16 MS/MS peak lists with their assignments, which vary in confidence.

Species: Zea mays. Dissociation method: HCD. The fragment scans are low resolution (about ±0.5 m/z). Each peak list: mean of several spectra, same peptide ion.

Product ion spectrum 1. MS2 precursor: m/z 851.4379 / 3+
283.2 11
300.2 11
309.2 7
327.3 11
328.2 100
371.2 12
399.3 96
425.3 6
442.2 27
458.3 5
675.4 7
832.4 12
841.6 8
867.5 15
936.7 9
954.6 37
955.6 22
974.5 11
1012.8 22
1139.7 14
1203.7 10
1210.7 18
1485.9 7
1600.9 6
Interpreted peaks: [(867.5, "y8"), (954.6, "y9"), (328.2, "b3"), (399.3, "b4"), (936.7, "b19^2"), (1203.7, "b24^2"), (425.3, "y8-H2O^2"), (1012.8, "y20-NH3^2"), (300.2, "a3"), (371.2, "a4"), (955.6, "y9+i")]
Possible identities:
1. DVLAIPASADNFEAALSGEANVIHK: good

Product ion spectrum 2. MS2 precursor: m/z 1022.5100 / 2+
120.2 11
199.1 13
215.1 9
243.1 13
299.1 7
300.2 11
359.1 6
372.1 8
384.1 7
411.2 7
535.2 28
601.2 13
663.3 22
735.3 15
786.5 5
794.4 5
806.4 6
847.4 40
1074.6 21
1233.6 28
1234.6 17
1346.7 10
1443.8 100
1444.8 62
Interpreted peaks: [(535.2, "y5"), (663.3, "y6"), (847.4, "y8"), (1233.6, "y11"), (1346.7, "y12"), (1443.8, "y13"), (786.5, "y14^2"), (359.1, "b4"), (601.2, "b6"), (794.4, "b8-NH3"), (1234.6, "y11+i"), (1444.8, "y13+i")]
Possible identities:
1. EAGTNQPLC[+57.0215]IIIAQGESSR: good

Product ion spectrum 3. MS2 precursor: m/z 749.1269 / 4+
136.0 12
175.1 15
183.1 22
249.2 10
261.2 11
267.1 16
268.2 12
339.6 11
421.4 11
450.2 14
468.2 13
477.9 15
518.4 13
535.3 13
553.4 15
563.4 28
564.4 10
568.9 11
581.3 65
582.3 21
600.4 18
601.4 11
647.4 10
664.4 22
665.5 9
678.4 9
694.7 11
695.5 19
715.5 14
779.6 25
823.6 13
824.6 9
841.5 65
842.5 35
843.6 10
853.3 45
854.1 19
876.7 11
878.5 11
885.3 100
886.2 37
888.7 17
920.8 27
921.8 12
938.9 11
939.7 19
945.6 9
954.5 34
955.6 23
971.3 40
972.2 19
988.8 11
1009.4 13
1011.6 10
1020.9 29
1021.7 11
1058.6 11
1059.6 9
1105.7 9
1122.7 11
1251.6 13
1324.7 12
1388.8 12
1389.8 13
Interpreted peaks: [(175.1, "y1"), (664.4, "y5"), (878.5, "y7"), (1009.4, "y8"), (1122.7, "y9"), (1251.6, "y10"), (1388.8, "y11"), (885.3, "y15^2"), (920.8, "y16^2"), (971.3, "y17^2"), (1020.9, "y18^2"), (267.1, "b2"), (468.2, "b4"), (581.3, "b5"), (678.4, "b6"), (841.5, "b7"), (421.4, "b7^2"), (954.5, "b8"), (477.9, "b8^2"), (1058.6, "b19^2"), (647.4, "y5-NH3"), (1011.6, "y18-H2O^2"), (249.2, "b2-H2O"), (450.2, "b4-H2O"), (563.4, "b5-H2O"), (553.4, "a5"), (564.4, "b5-H2O+i"), (582.3, "b5+i"), (665.5, "y5+i"), (842.5, "b7+i"), (955.6, "b8+i")]
Possible identities:
1. EHSNIPYIVTAPLGLHELMVDIM[+15.9949]NDR: good

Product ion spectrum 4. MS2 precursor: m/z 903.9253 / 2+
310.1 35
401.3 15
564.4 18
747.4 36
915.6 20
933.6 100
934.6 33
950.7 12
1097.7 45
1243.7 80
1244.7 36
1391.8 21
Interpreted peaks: [(747.4, "y7"), (933.6, "y9"), (1243.7, "y11"), (564.4, "b5"), (401.3, "y4-NH3"), (915.6, "y9-H2O"), (934.6, "y9+i"), (1244.7, "y11+i")]
Possible identities:
1. EESAFFYGEISEGTLK: tentative

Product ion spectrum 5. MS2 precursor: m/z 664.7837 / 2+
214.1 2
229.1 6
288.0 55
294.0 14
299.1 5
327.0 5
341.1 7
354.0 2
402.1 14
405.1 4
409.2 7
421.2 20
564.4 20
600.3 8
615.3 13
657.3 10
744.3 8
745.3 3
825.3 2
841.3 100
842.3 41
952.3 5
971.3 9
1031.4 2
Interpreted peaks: [(615.3, "y5"), (744.3, "y6"), (841.3, "y7"), (421.2, "y7^2"), (288.0, "b3"), (952.3, "y8-H2O"), (341.1, "b4-H2O"), (745.3, "y6+i"), (842.3, "y7+i")]
Possible identities:
1. DDGAEPEVDPER: good

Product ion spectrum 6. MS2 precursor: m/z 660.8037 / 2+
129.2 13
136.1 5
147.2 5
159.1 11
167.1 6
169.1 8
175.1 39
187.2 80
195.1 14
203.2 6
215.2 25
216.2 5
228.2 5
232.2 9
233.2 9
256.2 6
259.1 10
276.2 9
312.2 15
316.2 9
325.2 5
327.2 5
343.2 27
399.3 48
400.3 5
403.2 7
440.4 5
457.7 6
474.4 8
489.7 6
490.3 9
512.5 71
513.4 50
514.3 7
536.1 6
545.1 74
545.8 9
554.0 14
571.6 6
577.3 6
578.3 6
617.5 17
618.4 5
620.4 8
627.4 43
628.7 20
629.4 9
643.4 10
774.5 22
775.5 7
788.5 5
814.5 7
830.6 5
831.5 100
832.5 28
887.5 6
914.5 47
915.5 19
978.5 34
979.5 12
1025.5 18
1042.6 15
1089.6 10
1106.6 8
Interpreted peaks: [(175.1, "y1"), (312.2, "y2"), (399.3, "y3"), (512.5, "y4"), (627.4, "y5"), (774.5, "y6"), (831.5, "y7"), (978.5, "y8"), (489.7, "y8^2"), (1106.6, "y9"), (554.0, "y9^2"), (215.2, "b2"), (343.2, "b3"), (490.3, "b4"), (814.5, "y7-NH3"), (1089.6, "y9-NH3"), (325.2, "b3-H2O"), (187.2, "a2"), (400.3, "y3+i"), (775.5, "y6+i"), (832.5, "y7+i"), (979.5, "y8+i")]
Possible identities:
1. DVQM[+15.9949]GFDISHR: firm

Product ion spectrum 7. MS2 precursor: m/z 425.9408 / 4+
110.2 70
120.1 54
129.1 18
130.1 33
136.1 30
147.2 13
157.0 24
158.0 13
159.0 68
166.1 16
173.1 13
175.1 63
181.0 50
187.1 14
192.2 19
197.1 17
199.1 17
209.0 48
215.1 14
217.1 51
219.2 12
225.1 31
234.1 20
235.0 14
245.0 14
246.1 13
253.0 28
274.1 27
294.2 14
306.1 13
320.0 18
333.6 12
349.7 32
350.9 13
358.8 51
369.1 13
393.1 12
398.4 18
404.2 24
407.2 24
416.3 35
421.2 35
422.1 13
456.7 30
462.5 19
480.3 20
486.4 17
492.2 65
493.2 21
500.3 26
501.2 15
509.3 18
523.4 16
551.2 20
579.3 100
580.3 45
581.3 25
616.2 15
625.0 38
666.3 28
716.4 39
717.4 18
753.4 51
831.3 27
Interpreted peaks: [(175.1, "y1"), (274.1, "y2"), (421.2, "y3"), (492.2, "y4"), (579.3, "y5"), (716.4, "y6"), (358.8, "y6^2"), (831.3, "y7"), (416.3, "y7^2"), (509.3, "y8^2"), (625.0, "y11^2"), (245.0, "b2"), (157.0, "y1-H2O"), (404.2, "y3-NH3"), (333.6, "b7-H2O^2"), (217.1, "a2"), (110.2, "immonium H"), (120.1, "immonium F"), (159.0, "immonium W"), (422.1, "y3+i"), (580.3, "y5+i"), (717.4, "y6+i")]
Possible identities:
1. DEAHSGSWDHSAFVR: firm

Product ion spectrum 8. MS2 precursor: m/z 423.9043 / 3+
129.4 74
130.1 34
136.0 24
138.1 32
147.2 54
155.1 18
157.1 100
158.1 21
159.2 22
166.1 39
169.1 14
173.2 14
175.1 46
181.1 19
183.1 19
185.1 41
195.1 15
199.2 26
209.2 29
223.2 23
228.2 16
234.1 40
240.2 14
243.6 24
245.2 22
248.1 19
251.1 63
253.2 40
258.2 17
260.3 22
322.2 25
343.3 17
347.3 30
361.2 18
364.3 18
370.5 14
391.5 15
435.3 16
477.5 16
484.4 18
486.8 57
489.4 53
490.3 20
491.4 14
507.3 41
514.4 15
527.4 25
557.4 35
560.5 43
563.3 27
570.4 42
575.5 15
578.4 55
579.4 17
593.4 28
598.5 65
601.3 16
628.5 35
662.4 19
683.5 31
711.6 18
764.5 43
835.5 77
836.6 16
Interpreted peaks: [(147.2, "y1"), (260.3, "y2"), (347.3, "y3"), (507.3, "y4"), (578.4, "y5"), (764.5, "y7"), (835.5, "y8"), (486.8, "y9^2"), (185.1, "b2"), (435.3, "b4"), (593.4, "b6"), (157.1, "a2"), (579.4, "y5+i"), (836.6, "y8+i")]
Possible identities:
1. ALLHASVAC[+57.0215]SLK: firm

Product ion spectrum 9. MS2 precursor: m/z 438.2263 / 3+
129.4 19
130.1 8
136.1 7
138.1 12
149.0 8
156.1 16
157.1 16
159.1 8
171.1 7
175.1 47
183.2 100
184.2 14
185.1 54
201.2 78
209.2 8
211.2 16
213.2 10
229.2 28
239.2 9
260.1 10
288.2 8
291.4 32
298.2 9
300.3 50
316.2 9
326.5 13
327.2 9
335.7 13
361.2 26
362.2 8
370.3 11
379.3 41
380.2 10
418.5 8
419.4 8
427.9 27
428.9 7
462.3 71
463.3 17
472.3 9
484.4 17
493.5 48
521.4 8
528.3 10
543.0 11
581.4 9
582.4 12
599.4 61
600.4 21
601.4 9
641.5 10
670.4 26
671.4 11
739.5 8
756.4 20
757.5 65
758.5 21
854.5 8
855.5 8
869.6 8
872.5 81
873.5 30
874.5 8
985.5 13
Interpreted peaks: [(175.1, "y1"), (361.2, "y2"), (462.3, "y3"), (599.4, "y4"), (670.4, "y5"), (335.7, "y5^2"), (757.5, "y6"), (379.3, "y6^2"), (872.5, "y7"), (985.5, "y8"), (493.5, "y8^2"), (543.0, "y9^2"), (229.2, "b2"), (581.4, "y4-H2O"), (854.5, "y7-H2O"), (855.5, "y7-NH3"), (484.4, "y8-H2O^2"), (211.2, "b2-H2O"), (201.2, "a2"), (300.3, "a3"), (159.1, "immonium W"), (362.2, "y2+i"), (463.3, "y3+i"), (600.4, "y4+i"), (671.4, "y5+i"), (758.5, "y6+i"), (873.5, "y7+i")]
Possible identities:
1. EVVLDSAHTWR: firm

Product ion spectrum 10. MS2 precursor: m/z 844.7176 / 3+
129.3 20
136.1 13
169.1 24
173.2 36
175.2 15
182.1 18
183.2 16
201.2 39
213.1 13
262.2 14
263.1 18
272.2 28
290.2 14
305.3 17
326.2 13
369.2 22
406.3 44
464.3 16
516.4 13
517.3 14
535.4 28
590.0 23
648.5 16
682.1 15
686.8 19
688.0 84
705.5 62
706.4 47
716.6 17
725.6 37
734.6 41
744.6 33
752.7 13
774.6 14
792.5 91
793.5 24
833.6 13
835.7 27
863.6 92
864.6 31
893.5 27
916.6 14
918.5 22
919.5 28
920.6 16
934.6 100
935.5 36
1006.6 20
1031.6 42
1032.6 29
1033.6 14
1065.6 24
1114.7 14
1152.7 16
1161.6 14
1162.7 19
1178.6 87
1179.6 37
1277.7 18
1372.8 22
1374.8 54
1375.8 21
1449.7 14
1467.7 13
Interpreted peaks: [(305.3, "y3"), (406.3, "y4"), (535.4, "y5"), (648.5, "y6"), (705.5, "y7"), (792.5, "y8"), (863.6, "y9"), (934.6, "y10"), (1065.6, "y11"), (1152.7, "y12"), (263.1, "b2"), (918.5, "b7"), (1031.6, "b8"), (516.4, "b8^2"), (1178.6, "b9"), (590.0, "b9^2"), (1467.7, "b12"), (734.6, "b12^2"), (835.7, "b14^2"), (1114.7, "b20^2"), (517.3, "y5-H2O"), (774.6, "y8-H2O"), (916.6, "y10-H2O"), (1161.6, "b9-NH3"), (682.1, "b11-H2O^2"), (1449.7, "b12-H2O"), (725.6, "b12-H2O^2"), (793.5, "y8+i"), (864.6, "y9+i"), (935.5, "y10+i"), (1032.6, "b8+i"), (1179.6, "b9+i")]
Possible identities:
1. DM[+15.9949]TWRPDLFSDSMAASGIETGTK: firm

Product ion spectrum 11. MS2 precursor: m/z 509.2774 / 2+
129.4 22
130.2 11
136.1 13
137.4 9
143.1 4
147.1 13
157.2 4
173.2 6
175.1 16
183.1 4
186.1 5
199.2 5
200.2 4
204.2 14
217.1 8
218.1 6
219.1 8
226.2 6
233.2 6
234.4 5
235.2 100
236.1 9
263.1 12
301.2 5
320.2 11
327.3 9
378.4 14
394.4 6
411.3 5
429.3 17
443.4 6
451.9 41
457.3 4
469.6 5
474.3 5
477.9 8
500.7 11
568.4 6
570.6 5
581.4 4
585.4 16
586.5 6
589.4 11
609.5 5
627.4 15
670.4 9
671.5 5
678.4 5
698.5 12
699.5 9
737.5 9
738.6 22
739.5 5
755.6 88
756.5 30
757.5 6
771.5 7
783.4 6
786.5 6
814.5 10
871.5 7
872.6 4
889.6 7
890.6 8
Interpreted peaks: [(147.1, "y1"), (204.2, "y2"), (429.3, "y4"), (585.4, "y5"), (698.5, "y6"), (755.6, "y7"), (378.4, "y7^2"), (451.9, "y8^2"), (263.1, "b2"), (320.2, "b3"), (589.4, "b5"), (814.5, "b7"), (871.5, "b8"), (186.1, "y2-H2O"), (411.3, "y4-H2O"), (568.4, "y5-NH3"), (737.5, "y7-H2O"), (738.6, "y7-NH3"), (235.2, "a2"), (786.5, "a7"), (500.7, "precursor-H2O^2"), (586.5, "y5+i"), (739.5, "y7-NH3+i"), (756.5, "y7+i"), (872.6, "b8+i")]
Possible identities:
1. DFGLRPQGK: firm

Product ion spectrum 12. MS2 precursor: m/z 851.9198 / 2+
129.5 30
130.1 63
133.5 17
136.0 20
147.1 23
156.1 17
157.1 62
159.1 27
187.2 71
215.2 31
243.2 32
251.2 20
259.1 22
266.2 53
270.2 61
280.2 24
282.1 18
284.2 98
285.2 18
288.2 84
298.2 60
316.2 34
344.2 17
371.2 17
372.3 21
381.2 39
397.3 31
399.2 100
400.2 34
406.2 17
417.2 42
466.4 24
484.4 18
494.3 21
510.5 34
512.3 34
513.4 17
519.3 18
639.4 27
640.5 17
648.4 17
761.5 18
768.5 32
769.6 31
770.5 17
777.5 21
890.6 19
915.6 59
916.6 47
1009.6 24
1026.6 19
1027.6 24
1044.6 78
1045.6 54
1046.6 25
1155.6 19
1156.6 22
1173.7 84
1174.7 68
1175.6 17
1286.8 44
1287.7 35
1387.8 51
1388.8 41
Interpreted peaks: [(147.1, "y1"), (284.2, "y2"), (397.3, "y3"), (510.5, "y4"), (639.4, "y5"), (768.5, "y6"), (915.6, "y7"), (1044.6, "y8"), (1173.7, "y9"), (1286.8, "y10"), (1387.8, "y11"), (316.2, "b2"), (417.2, "b3"), (266.2, "y2-H2O"), (1026.6, "y8-H2O"), (1027.6, "y8-NH3"), (1155.6, "y9-H2O"), (1156.6, "y9-NH3"), (298.2, "b2-H2O"), (399.2, "b3-H2O"), (512.3, "b4-H2O"), (288.2, "a2"), (159.1, "immonium W"), (400.2, "b3-H2O+i"), (1045.6, "y8+i"), (1174.7, "y9+i"), (1287.7, "y10+i"), (1388.8, "y11+i")]
Possible identities:
1. EWTLEEFEELIHK: firm

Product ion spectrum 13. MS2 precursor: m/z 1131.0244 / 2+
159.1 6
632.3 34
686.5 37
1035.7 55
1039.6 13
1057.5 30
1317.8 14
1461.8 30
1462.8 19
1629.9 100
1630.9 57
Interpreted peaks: [(686.5, "y6"), (1317.8, "y13"), (1461.8, "y15"), (1629.9, "y17"), (159.1, "b2"), (632.3, "b6"), (1462.8, "y15+i"), (1630.9, "y17+i")]
Possible identities:
1. ASEENTPASGSGEASEALPVETK: tentative

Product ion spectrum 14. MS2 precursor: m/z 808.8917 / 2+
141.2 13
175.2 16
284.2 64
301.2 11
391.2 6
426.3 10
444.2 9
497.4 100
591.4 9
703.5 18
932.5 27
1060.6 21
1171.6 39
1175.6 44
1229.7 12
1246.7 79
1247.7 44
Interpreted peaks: [(703.5, "y6"), (932.5, "y8"), (1060.6, "y9"), (1175.6, "y10"), (1246.7, "y11"), (1229.7, "y11-NH3"), (391.2, "b8-H2O^2"), (1247.7, "y11+i")]
Possible identities:
1. ADAIADQNDINELSK: good

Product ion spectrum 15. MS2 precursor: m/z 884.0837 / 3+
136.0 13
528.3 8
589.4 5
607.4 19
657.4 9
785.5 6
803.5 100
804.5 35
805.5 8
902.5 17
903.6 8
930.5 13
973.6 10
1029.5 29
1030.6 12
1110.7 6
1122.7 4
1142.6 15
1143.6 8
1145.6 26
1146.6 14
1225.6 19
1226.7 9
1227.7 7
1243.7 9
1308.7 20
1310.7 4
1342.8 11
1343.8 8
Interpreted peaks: [(607.4, "y5"), (803.5, "y7"), (902.5, "y8"), (973.6, "y9"), (1145.6, "y11"), (1308.7, "y12"), (930.5, "b8"), (1029.5, "b9"), (1142.6, "b10"), (1243.7, "b11"), (1342.8, "b12"), (589.4, "y5-H2O"), (785.5, "y7-H2O"), (1225.6, "b11-H2O"), (136.0, "immonium Y"), (804.5, "y7+i"), (903.6, "y8+i"), (1030.6, "b9+i"), (1143.6, "b10+i"), (1146.6, "y11+i"), (1343.8, "b12+i")]
Possible identities:
1. DPEDRTDTVITVYGDAVPVSDEEK: good

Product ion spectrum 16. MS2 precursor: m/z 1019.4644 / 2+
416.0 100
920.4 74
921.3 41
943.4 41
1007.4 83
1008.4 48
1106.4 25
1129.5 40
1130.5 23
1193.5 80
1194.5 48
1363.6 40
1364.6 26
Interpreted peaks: [(920.4, "y8"), (1007.4, "y9"), (1106.4, "y10"), (1193.5, "y11"), (1363.6, "y13"), (416.0, "b4-H2O"), (921.3, "y8+i"), (1008.4, "y9+i"), (1194.5, "y11+i"), (1364.6, "y13+i")]
Possible identities:
1. DC[+57.0215]GTIQGISVSPQNGM[+15.9949]TEK: good